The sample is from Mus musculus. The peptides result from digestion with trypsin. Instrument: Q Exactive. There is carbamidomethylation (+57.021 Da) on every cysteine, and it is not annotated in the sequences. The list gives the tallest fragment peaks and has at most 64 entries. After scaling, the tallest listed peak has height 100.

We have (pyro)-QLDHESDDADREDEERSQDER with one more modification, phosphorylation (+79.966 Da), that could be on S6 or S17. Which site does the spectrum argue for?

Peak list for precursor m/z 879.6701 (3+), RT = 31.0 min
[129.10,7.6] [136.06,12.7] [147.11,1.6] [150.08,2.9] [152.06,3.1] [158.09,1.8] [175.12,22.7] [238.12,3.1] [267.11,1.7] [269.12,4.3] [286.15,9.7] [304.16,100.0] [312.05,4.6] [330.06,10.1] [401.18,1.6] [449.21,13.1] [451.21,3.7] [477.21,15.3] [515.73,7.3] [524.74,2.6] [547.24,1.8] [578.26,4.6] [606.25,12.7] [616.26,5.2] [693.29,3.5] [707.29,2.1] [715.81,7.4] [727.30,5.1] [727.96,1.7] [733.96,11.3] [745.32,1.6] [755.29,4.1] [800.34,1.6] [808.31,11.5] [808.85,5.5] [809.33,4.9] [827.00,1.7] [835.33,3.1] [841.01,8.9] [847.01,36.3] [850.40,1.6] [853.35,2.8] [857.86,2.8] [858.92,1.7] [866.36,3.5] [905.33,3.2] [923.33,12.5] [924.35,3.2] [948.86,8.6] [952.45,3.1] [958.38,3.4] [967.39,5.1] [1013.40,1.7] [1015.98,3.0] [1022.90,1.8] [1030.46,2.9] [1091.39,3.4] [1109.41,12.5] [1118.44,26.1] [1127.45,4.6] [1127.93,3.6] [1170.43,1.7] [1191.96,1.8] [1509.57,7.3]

The modification is assigned to S17: (pyro)-QLDHESDDADREDEERS(ph)QDER. Ion(s) b7 at 808.31, b8 at 923.33 and b10 at 1109.41: match for S17, no match for S6.

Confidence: 0.99
Identified fragments:
* 304.16 = y2
* 847.01 = precursor-H3PO4^3+
* 1118.44 = b19-H3PO4^2+
* 175.12 = y1
* 477.21 = b4
* 449.21 = a4
* 606.25 = b5
* 1109.41 = b10
* 923.33 = b8
* 808.31 = b7
* 286.15 = y2-H2O
* 715.81 = y11-H3PO4^2+
* 1509.57 = b13
* 515.73 = y8-H3PO4^2+
* 808.85 = y13-H3PO4^2+
* 616.26 = y5-H3PO4
* 967.39 = y16-H3PO4^2+
* 578.26 = a5
* 755.29 = b13^2+
* 451.21 = y7-H3PO4^2+
* 866.36 = y14-H3PO4^2+
* 693.29 = b6
* 1091.39 = b10-H2O
* 905.33 = b8-H2O
* 1030.46 = y8-H3PO4
* 547.24 = y4
* 158.09 = y1-NH3
* 267.11 = HE internal
* 401.18 = y3-H2O